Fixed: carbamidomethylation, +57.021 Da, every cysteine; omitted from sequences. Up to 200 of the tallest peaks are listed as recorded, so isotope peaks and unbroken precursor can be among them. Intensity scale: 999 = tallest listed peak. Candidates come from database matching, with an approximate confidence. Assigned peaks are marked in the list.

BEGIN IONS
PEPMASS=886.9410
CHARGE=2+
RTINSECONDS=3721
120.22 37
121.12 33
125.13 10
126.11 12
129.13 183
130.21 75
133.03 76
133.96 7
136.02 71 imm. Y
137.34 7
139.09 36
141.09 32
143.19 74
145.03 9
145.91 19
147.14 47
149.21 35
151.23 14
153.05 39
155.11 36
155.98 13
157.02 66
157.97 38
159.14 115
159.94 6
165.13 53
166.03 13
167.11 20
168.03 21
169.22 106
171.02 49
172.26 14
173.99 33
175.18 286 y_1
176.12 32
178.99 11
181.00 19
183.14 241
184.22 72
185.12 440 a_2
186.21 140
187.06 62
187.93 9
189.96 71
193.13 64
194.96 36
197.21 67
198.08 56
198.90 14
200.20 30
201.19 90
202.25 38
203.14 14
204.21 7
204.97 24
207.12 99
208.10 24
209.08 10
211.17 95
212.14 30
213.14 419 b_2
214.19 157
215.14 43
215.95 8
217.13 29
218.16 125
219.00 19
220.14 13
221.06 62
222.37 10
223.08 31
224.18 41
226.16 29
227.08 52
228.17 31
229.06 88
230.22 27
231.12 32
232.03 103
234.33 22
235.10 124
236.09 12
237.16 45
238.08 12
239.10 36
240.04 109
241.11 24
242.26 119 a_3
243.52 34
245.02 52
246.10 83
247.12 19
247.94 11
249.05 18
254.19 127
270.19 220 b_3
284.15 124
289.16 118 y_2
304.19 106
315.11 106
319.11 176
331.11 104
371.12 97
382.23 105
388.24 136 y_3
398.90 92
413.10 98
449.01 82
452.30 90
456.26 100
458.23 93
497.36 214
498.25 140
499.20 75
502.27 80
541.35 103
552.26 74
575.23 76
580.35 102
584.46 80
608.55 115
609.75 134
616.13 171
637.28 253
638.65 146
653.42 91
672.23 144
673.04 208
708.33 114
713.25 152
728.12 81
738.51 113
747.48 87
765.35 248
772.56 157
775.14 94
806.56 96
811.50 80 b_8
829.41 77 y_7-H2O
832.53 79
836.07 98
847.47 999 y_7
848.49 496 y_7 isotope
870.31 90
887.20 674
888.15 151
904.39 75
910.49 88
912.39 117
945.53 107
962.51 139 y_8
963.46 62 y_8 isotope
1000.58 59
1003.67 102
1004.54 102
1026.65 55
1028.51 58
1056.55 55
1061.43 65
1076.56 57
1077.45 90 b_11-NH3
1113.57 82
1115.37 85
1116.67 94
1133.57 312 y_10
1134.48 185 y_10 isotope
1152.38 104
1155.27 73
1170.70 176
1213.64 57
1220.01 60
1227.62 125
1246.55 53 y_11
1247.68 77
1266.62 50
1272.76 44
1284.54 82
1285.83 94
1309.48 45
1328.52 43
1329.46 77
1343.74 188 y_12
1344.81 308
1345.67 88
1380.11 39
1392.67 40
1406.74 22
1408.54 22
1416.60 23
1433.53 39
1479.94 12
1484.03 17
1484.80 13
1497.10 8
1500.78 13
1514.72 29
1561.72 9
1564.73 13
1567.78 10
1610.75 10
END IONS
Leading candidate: LVGCPLGNDPAQYVNR
Certainty: secure, 99%
Not ruled out: none in contention
Calculated mass: 1771.8676 Da | Error: -0.1 ppm | Explained intensity: 25% | Bonds covered: 10 of 15 | Measured neutral mass: 1771.867 Da | Stretches of unproven order: L1-V2, G7-N8, P10-Y13

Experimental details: Sample origin: Mycolicibacterium smegmatis. Proteins were subjected to digestion with trypsin. Note that the instrument was Orbitrap Fusion. Fragment masses are of low resolution, good to about 0.5 m/z.